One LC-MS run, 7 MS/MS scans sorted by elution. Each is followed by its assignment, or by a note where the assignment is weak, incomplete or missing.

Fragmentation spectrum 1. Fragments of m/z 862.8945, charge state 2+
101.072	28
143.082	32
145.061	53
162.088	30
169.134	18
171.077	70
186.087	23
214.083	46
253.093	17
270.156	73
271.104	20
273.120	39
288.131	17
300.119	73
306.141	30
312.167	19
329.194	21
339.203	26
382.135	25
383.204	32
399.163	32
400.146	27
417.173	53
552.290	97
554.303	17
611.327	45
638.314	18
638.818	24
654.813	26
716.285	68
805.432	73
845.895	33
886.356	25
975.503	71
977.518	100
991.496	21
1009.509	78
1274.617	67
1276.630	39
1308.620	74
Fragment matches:
  101.072 immonium Q
  145.061 b2
  214.083 b3-H2O
  271.104 b4-H2O
  273.120 int SGQ
  300.119 int P[Oxidation]GE
  312.167 y3-NH3
  329.194 y3
  399.163 b5-H2O
  400.146 b5-NH3
  417.173 b5
  654.813 y13 2+
  716.285 b8
  886.356 b10
  1009.509 y10
  1308.620 y13
Suggested sequence: GSSGQP[Oxidation]GEP[Oxidation]GP[Oxidation]VGP[Oxidation]QGPR
Assignment confidence: uncertain
Neutral mass: 1723.774 Da

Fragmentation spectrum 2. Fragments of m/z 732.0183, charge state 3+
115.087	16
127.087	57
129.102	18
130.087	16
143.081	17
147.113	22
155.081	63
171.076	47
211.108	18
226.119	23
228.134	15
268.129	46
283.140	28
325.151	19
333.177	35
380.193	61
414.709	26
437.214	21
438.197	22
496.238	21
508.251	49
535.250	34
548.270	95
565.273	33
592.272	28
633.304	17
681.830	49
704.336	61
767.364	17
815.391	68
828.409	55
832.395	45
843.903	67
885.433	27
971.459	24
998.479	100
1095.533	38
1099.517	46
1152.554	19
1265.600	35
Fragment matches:
  127.087 int PG-CO
  129.102 y1-H2O
  130.087 y1-NH3
  143.081 int P[Oxidation]G-CO
  147.113 y1
  155.081 int PG
  171.076 int P[Oxidation]G
  211.108 int PP[Oxidation]
  226.119 b3
  268.129 int GPP[Oxidation]
  283.140 b4
  325.151 int GPP[Oxidation]G
  333.177 y3
  380.193 b5
  414.709 y8 2+
  437.214 int PGPQG
  438.197 int P[Oxidation]GPP[Oxidation]G
  496.238 int PP[Oxidation]GLD
  508.251 b6
  535.250 int PP[Oxidation]GPP[Oxidation]G
  548.270 y11 2+
  565.273 b7
  633.304 y13 2+
  681.830 y14 2+
  815.391 y17 2+
  828.409 y8
  832.395 b10
  843.903 y18 2+
  885.433 y9
  998.479 y10
  1095.533 y11
  1099.517 b13
  1152.554 y12
  1265.600 y13
Suggested sequence: GAPGPQGPP[Oxidation]GPP[Oxidation]GPP[Oxidation]GPP[Oxidation]GLDGEK
Assignment confidence: favoured
Neutral mass: 2193.033 Da

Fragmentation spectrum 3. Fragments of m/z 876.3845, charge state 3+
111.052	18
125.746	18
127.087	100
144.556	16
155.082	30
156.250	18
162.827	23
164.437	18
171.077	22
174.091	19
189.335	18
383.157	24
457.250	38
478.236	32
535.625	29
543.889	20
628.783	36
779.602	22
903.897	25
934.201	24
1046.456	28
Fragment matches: nothing assigned
Suggested sequence: unknown
Neutral mass: 2626.132 Da

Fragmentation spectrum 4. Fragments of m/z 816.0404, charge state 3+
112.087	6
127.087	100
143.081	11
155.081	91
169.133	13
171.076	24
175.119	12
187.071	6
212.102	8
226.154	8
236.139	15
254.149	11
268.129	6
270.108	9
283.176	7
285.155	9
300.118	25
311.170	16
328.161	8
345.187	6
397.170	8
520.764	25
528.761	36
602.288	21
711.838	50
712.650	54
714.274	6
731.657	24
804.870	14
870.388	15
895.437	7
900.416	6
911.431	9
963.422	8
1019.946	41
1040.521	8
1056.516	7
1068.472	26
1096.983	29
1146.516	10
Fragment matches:
  112.087 immonium R-NH3
  127.087 a2
  143.081 int P[Oxidation]G-CO
  155.081 b2
  171.076 int P[Oxidation]G
  175.119 y1
  187.071 int GE
  226.154 a3
  236.139 b3-H2O
  254.149 b3
  268.129 int GPP[Oxidation]
  270.108 int GPD
  283.176 a4
  300.118 int P[Oxidation]GE
  311.170 b4
  328.161 y3-NH3
  345.187 y3
  397.170 int PP[Oxidation]GE
  520.764 y11 2+
  602.288 y6
  711.838 y15 2+
  731.657 y23 3+
  804.870 y17 2+
  870.388 y18 2+
  895.437 y9-NH3
  963.422 y20 2+
  1019.946 y21 2+
  1040.521 y11
  1068.472 y22 2+
  1096.983 y23 2+
  1146.516 y24 2+
Suggested sequence: GPVGPP[Oxidation]GEMGEP[Oxidation]GPDGAPGRP[Oxidation]GSP[Oxidation]GR
Assignment confidence: outside chance
Next best: GPVGPP[Oxidation]GEMGEPGPDGAP[Oxidation]GRP[Oxidation]GSP[Oxidation]GR [outside chance]
These differ only in where the modification sits.
Neutral mass: 2445.099 Da

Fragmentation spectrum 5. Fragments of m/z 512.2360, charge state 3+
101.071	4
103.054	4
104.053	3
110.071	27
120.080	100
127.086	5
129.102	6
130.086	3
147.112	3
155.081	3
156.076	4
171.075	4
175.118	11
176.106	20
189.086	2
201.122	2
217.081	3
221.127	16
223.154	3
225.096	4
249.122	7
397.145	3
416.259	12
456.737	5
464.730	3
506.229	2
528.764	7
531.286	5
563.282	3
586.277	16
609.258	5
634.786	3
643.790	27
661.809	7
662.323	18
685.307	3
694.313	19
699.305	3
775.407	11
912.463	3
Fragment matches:
  101.071 immonium Q
  104.053 immonium M
  110.071 immonium H
  120.080 immonium F
  175.118 y1
  189.086 int TD-CO
  217.081 int TD
  221.127 a2
  225.096 int SH
  249.122 b2
  397.145 int N[Deamidated]GSH
  416.259 y3
  456.737 y7 2+
  506.229 parent-H2O 3+
  528.764 y9 2+
  531.286 y4
  586.277 y10 2+
  634.786 y11-H2O 2+
  643.790 y11 2+
  662.323 y5
  685.307 y12-H2O 2+
  694.313 y12 2+
  775.407 y6
  912.463 y7
Suggested sequence: FTDN[Deamidated]GSHIMDLQR
Assignment confidence: secure
Explained intensity: 80% | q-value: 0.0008 | Neutral mass: 1533.686 Da

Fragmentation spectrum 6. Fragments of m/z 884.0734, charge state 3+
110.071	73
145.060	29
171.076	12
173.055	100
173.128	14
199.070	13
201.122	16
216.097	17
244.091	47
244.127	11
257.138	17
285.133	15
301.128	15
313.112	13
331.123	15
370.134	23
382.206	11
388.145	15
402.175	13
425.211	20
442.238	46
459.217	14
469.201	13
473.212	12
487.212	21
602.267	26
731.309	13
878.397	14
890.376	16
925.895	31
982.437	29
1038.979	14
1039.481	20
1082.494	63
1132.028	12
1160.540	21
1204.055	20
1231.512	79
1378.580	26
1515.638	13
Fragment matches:
  110.071 immonium H
  145.060 a2
  171.076 int P[Oxidation]G
  173.055 b2
  173.128 int SL-CO
  201.122 int SL
  216.097 a3
  244.091 b3
  244.127 int SGV
  257.138 int HF-CO
  285.133 int HF
  301.128 int YH
  313.112 b4-H2O
  331.123 b4
  370.134 b5-H2O
  388.145 b5
  402.175 int TYH
  425.211 y4-NH3
  442.238 y4
  459.217 a6
  469.201 b6-H2O
  473.212 int ATYH
  487.212 b6
  602.267 y5
  731.309 y6
  878.397 parent-NH3 3+
  890.376 y15 2+
  925.895 y16 2+
  982.437 y17 2+
  1038.979 y18 2+
  1039.481 y18 2+ M+1
  1082.494 y19 2+
  1132.028 y20 2+
  1160.540 y21 2+
  1204.055 y22 2+
  1231.512 y11
  1378.580 y12
  1515.638 y13
Suggested sequence: DGASGVSLLATYHFP[Oxidation]GGC[Carbamidomethyl]IEC[Carbamidomethyl]PP[Oxidation]GR
Assignment confidence: favoured
Neutral mass: 2649.198 Da

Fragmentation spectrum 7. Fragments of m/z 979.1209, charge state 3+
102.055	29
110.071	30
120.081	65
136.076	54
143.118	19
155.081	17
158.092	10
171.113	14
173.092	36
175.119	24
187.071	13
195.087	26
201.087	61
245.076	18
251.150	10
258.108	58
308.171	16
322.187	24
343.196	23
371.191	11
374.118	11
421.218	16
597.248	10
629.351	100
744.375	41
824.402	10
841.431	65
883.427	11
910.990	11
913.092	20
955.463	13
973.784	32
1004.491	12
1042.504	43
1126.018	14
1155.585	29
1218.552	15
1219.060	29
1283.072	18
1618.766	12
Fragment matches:
  102.055 immonium E
  110.071 immonium H
  120.081 immonium F
  136.076 immonium Y
  143.118 int GL-CO
  158.092 y1-NH3
  171.113 int GL
  173.092 a2
  175.119 y1
  187.071 int EG
  195.087 int GH
  201.087 b2
  245.076 int DE
  251.150 int HI
  258.108 b3
  308.171 int GHI
  322.187 y2
  343.196 a4
  371.191 b4
  374.118 int DEE
  421.218 y7 2+
  597.248 b6-NH3
  629.351 y5
  744.375 y6
  824.402 y7-NH3
  841.431 y7
  955.463 y8
  1042.504 y9
  1126.018 y20 2+
  1155.585 y10
  1218.552 y22 2+
  1219.060 y22 2+ M+1
  1283.072 y23 2+
Suggested sequence: AEGLENADEELFGANGYISNPN[Deamidated]GHIFR
Assignment confidence: secure
Explained intensity: 89% | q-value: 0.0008 | Neutral mass: 2934.341 Da

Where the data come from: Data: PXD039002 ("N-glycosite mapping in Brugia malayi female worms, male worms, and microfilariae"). The sample derives from Brugia malayi. Conditions of this sample: material: whole worms; time: adult male; treatment: PNGase F deglycosylation in 18O water; extract: total tryptic peptides (no enrichment). Enzyme: trypsin. The measurements were made on Q Exactive.